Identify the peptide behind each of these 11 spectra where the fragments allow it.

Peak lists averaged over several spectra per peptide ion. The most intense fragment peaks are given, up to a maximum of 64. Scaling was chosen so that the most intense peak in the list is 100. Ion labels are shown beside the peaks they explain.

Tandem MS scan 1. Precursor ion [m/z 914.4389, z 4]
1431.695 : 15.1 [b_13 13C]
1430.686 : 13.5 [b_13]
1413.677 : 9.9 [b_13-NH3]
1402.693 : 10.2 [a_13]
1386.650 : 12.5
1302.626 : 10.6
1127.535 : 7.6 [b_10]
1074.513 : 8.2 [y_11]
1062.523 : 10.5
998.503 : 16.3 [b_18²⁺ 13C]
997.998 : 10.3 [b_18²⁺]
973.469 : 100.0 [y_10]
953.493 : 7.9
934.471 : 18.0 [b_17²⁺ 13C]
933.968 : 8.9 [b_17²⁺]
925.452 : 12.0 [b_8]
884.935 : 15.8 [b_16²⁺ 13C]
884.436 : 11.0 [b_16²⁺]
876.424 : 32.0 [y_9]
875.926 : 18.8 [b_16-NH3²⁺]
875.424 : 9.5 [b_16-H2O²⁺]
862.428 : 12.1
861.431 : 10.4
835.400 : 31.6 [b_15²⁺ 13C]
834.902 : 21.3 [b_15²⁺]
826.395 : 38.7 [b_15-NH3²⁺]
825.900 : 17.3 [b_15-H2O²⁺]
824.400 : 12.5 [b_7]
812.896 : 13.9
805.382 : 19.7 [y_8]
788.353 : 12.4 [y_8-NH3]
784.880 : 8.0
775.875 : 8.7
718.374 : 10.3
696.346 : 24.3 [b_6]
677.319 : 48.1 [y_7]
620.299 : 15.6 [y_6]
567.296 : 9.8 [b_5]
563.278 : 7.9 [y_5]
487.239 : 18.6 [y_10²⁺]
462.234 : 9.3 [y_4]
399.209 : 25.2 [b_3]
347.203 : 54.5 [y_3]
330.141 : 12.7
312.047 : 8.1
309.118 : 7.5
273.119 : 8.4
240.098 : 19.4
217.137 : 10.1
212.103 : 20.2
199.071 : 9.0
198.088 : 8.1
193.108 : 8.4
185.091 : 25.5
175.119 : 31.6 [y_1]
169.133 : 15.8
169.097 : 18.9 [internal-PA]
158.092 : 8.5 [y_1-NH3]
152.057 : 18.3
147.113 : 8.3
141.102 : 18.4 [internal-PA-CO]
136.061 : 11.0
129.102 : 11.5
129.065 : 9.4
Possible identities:
- RNQPAEQTTTTTTHTVVQQQTGGN(+0.98)TPAQGGTDATR, probability 0.90
Modified residues: deamidation on N24
Backbone bonds with an ion: 21 of 34

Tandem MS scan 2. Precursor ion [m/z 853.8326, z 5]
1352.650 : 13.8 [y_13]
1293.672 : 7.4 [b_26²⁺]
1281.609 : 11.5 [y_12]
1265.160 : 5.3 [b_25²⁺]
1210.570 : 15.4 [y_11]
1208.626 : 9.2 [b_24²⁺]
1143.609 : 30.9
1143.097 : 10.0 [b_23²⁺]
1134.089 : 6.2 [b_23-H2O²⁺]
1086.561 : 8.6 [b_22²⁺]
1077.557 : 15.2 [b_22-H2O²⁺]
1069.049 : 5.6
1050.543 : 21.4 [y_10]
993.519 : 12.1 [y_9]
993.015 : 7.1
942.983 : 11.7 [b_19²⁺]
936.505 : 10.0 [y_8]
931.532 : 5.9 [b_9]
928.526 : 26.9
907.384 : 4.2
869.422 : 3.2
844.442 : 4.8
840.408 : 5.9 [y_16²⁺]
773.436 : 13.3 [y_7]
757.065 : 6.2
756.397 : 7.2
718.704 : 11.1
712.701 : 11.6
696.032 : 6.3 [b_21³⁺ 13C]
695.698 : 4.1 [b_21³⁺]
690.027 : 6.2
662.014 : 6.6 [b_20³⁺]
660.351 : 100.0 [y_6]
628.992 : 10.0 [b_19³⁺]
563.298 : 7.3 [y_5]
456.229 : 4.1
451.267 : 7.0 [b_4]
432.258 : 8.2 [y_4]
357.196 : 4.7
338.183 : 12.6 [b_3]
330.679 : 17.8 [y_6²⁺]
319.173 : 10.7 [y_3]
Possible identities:
- SLHLNGPIVDKHSTGGVGDVTSLMLGPMVAAC(+57.02)GGYIPMISGR, probability 0.99
Modified residues: carbamidomethylation on C32
Backbone bonds with an ion: 22 of 41
Protein match: Thymidine phosphorylase (deoA, P07650)
Organism: Escherichia coli

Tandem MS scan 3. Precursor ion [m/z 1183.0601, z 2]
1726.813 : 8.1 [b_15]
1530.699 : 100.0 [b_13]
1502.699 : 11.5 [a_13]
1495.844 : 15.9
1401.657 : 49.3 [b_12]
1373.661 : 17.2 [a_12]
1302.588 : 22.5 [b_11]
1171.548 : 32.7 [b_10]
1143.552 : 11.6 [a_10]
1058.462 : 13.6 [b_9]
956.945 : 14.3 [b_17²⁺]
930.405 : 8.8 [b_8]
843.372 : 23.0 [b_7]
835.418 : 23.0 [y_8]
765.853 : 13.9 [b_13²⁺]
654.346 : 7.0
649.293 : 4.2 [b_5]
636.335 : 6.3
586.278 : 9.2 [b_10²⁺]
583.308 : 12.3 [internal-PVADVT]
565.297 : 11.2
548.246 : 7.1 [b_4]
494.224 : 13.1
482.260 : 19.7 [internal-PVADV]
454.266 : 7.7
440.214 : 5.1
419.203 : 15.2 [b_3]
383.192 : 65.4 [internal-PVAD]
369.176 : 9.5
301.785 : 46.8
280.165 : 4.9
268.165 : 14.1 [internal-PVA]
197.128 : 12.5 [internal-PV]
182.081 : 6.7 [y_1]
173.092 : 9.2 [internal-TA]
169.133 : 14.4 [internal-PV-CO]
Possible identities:
- RFDETGHSQIMVEPVADVTAY, probability 0.99
Modified residues: none
Backbone bonds with an ion: 13 of 20
Protein match: UTP--glucose-1-phosphate uridylyltransferase (galU, P0AEP3)
Organism: Escherichia coli

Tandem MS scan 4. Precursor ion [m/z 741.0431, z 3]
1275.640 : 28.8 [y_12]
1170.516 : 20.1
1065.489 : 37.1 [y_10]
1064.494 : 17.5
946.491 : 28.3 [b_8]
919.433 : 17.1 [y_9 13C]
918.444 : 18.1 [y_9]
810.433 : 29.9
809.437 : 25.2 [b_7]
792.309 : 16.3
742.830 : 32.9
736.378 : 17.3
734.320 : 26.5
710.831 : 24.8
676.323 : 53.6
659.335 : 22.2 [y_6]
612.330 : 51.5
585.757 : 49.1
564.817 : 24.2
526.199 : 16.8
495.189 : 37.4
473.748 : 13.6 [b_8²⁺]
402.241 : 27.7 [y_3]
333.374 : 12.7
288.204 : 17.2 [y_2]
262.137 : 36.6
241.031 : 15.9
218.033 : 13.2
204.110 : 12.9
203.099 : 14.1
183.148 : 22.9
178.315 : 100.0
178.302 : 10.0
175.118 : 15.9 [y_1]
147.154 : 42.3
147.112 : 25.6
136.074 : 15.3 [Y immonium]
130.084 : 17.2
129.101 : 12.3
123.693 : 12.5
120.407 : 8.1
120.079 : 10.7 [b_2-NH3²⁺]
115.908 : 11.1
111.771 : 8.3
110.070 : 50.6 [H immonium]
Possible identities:
- RVFAYATHPIFSGN(+0.98)AAN(+0.98)NLR, probability 0.75
- RVFAYATHPIFSGN(+0.98)AANN(+0.98)LR, probability 0.15
The site of the modification is ambiguous.
Protein match: Ribose-phosphate pyrophosphokinase (prs, P0A717)
Organism: Escherichia coli

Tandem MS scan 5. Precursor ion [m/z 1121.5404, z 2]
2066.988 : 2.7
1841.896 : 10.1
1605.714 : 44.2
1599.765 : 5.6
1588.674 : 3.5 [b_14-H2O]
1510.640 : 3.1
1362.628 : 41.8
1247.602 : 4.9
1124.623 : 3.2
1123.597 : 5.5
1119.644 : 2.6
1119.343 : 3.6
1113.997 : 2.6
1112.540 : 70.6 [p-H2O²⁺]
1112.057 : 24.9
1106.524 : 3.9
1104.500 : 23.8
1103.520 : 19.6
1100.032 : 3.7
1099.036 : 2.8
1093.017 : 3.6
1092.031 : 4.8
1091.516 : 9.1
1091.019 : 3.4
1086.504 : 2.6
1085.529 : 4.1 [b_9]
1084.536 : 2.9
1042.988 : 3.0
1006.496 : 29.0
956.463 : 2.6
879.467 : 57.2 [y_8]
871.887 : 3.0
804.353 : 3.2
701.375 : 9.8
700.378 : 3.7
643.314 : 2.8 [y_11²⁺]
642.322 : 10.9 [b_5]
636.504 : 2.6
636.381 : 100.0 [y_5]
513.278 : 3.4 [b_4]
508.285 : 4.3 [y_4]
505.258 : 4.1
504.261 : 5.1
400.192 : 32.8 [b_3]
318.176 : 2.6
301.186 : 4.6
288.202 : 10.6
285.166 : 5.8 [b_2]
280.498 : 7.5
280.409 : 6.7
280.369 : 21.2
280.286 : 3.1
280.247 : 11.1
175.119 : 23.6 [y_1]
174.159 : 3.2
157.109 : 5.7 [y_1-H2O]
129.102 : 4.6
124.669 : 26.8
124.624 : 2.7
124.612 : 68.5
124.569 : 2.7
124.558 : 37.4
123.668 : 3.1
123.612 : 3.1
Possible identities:
- RQDIESN(+0.98)LQYDAGDKGIYR, probability 0.90
- RQDIESNLQ(+0.98)YDAGDKGIYR, probability 0.05
The site of the modification is ambiguous.
Modified residues: deamidation on N7
Backbone bonds with an ion: 10 of 18
Protein match: Glutamine--fructose-6-phosphate aminotransferase [isomerizing] (glmS, P17169)
Organism: Escherichia coli

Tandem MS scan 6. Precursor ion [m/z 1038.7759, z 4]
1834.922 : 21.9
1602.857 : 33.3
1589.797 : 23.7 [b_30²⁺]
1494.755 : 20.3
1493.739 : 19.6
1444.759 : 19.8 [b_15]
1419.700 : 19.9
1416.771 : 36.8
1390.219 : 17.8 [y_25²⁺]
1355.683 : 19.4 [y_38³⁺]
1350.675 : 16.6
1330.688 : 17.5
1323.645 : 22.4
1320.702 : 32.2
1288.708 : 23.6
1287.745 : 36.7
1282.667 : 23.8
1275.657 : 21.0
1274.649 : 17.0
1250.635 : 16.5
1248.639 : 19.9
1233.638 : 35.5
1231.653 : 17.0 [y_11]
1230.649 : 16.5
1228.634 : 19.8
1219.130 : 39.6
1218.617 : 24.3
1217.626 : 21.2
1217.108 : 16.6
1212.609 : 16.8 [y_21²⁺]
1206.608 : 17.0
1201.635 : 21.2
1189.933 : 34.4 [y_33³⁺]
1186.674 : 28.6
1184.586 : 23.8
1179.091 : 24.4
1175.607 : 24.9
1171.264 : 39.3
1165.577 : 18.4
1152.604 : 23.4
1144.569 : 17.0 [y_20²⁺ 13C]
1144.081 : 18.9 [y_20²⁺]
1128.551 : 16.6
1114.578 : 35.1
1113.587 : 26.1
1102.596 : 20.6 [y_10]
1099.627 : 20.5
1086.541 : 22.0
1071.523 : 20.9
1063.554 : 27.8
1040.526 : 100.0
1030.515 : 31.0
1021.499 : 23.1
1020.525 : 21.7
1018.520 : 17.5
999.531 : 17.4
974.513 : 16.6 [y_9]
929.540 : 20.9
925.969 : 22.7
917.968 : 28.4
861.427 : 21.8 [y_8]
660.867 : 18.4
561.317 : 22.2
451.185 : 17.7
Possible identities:
- SGVIN(+0.98)LGPADSTFLANVAHSAEQWQLNVEKLDAQGIMAR, probability 0.75
- SGVINLGPADSTFLAN(+0.98)VAHSAEQWQLNVEKLDAQGIMAR, probability 0.15
The site of the modification is ambiguous.
Protein match: N-methyl-L-tryptophan oxidase (solA, P40874)
Organism: Escherichia coli

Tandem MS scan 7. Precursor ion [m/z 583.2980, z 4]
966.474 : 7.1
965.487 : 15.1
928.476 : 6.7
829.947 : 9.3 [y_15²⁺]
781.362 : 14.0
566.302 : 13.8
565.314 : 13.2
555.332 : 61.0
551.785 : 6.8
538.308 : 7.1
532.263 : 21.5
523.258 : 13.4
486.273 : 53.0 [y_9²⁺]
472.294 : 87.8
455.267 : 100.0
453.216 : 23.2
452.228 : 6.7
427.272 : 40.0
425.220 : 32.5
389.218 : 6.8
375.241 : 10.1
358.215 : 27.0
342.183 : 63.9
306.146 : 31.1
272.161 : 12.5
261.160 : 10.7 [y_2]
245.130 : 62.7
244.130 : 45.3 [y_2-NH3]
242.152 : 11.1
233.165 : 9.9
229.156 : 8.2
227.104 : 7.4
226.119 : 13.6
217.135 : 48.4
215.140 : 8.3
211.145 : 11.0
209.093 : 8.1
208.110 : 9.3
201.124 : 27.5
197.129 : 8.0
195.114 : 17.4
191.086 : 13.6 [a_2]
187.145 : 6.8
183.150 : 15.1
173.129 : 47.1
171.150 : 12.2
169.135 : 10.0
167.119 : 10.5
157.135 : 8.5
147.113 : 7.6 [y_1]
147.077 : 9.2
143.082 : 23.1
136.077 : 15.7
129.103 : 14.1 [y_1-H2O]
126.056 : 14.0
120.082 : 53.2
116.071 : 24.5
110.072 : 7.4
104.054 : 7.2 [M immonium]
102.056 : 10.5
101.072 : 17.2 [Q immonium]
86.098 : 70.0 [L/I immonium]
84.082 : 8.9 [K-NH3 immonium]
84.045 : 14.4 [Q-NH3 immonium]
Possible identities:
- SMQDPIADMLTRIRNGQAANK, probability 0.60

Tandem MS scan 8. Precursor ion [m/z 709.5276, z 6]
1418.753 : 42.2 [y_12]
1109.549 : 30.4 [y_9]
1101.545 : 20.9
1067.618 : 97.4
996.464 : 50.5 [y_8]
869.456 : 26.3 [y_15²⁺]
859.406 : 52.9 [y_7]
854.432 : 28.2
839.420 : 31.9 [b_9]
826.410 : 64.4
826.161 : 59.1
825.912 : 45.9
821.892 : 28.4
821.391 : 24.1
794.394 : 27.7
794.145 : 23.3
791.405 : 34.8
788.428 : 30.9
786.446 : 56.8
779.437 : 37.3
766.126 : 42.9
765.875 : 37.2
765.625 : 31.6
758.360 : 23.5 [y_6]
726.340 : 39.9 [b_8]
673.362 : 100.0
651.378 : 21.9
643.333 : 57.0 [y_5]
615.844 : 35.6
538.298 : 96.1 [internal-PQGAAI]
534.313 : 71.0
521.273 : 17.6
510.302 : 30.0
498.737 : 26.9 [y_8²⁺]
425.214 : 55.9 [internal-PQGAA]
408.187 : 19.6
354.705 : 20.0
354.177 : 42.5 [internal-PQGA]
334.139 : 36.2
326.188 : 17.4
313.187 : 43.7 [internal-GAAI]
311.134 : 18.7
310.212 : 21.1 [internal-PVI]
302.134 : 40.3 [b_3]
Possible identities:
- SDVPQGAAILGAISGAHHVHQMAEHYGVPVILHTDHC(+57.02)AKK, probability 0.90
Modified residues: carbamidomethylation on C37
Backbone bonds with an ion: 10 of 39
Protein match: Fructose-bisphosphate aldolase class 2 (fbaA, P0AB71)
Organism: Escherichia coli

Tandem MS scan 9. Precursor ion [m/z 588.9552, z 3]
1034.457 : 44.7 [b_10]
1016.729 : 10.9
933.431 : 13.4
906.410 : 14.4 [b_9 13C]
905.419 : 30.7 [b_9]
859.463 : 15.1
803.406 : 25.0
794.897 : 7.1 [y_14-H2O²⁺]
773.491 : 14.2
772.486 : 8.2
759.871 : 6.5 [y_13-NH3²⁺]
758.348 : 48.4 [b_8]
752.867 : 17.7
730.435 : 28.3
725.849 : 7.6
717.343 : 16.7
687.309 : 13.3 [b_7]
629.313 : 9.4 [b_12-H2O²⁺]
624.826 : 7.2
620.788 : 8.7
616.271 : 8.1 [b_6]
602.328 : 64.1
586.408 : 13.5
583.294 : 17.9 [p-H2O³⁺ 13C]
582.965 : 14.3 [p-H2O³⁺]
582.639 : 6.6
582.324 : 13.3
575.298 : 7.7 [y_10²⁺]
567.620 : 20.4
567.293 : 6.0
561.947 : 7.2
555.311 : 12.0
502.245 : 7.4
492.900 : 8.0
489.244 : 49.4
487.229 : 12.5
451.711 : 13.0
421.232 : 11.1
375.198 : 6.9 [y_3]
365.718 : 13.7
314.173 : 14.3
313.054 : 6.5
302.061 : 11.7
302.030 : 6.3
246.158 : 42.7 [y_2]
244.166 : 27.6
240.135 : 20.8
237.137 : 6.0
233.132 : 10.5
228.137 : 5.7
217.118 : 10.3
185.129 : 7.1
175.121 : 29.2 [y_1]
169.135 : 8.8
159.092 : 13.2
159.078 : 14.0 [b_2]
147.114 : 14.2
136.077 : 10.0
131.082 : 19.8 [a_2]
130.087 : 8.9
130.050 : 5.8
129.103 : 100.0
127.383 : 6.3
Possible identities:
- SAADRDAAFEKIN(+0.98)EAR, probability 0.99
Modified residues: deamidation on N13
Backbone bonds with an ion: 9 of 15
Protein match: Outer membrane protein TolC (tolC, P02930)
Organism: Escherichia coli

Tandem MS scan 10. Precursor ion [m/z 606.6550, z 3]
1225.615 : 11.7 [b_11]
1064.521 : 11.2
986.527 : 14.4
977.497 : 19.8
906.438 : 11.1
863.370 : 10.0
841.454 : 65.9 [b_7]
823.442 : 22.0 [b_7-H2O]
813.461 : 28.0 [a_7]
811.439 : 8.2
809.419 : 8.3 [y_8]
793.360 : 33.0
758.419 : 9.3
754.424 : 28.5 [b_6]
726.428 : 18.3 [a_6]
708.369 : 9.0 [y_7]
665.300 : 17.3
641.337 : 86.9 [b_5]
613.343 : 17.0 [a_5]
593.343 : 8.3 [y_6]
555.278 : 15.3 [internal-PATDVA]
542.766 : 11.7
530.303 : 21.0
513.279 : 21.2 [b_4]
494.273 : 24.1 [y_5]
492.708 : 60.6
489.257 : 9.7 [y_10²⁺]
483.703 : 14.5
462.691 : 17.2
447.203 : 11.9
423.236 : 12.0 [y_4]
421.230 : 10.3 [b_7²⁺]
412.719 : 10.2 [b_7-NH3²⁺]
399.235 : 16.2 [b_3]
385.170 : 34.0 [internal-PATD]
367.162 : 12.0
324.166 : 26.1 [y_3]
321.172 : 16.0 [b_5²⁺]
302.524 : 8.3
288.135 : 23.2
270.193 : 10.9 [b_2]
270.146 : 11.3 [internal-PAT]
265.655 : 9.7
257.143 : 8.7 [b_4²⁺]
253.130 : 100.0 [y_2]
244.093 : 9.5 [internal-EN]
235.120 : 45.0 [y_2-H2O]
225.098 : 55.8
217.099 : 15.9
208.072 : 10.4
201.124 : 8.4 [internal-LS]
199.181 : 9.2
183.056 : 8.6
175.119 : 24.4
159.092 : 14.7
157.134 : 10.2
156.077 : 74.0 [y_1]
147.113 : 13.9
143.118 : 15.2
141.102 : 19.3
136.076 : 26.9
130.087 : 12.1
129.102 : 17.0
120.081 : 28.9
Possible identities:
- RLENQLSPATDVAVAPH, probability 0.99
Modified residues: none
Backbone bonds with an ion: 14 of 16

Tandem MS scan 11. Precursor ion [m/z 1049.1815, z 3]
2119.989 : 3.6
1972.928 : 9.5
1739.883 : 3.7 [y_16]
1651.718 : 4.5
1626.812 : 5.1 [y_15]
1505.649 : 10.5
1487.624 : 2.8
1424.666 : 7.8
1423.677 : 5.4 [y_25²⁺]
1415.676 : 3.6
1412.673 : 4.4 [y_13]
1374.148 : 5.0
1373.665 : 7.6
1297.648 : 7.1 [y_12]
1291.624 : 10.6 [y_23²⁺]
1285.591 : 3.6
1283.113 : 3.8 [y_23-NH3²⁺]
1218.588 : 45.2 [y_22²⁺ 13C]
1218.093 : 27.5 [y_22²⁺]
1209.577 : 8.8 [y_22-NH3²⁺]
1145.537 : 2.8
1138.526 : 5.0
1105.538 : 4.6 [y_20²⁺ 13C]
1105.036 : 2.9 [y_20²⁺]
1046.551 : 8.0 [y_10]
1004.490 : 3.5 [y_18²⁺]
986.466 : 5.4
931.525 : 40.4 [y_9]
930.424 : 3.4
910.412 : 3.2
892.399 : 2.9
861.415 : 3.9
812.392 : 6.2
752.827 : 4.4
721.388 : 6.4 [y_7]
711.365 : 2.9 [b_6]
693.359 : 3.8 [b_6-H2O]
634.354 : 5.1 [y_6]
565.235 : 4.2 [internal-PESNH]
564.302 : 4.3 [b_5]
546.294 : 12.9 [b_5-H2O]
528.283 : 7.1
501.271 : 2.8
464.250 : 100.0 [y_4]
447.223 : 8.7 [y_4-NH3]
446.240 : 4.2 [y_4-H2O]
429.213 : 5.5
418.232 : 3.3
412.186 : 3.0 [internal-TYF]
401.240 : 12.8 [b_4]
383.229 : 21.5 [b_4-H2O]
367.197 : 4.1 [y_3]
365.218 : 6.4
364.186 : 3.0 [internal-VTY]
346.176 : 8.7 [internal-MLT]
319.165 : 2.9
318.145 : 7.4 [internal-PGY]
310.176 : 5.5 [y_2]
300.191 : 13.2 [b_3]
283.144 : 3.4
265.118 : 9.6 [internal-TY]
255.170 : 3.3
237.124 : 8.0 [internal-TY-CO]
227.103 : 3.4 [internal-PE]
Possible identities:
- SLVTYFPESNHMLTLDNHDPLSGIPGYK, probability 0.99
Modified residues: none
Backbone bonds with an ion: 17 of 27
Protein match: Protein YdeP (ydeP, P77561)
Organism: Escherichia coli

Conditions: Biological source: Escherichia coli. Fragmentation was done with HCD.